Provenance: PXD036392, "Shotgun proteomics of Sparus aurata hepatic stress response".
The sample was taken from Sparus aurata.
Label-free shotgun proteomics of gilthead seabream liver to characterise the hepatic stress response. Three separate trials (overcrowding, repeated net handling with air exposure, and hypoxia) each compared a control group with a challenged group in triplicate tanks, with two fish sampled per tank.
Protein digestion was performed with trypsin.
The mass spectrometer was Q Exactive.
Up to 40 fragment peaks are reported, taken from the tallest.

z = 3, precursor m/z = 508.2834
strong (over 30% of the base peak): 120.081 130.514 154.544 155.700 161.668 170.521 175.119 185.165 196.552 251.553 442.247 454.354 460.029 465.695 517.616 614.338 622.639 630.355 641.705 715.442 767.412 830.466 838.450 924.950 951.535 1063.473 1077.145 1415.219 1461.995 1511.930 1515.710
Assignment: IVGSGSAIAHNEVLR
Confidence in the match: 90%
Mods: none | Calculated monoisotopic mass: 1521.8263 Da | Precursor mass error: +1.3 ppm | Protein: Sedoheptulokinase (SHPK, A0A671YH22) | Position in protein: 414-428 | Observed mass: 1521.828 Da | Stretches of unproven order: I1-A7, N11-L14
Fragment assignments:
- 175.12: y1 +R
- 630.36: y5
- 767.41: y6 +H
- 838.45: y7 +A
- 951.54: y8 +I
- 185.17: a2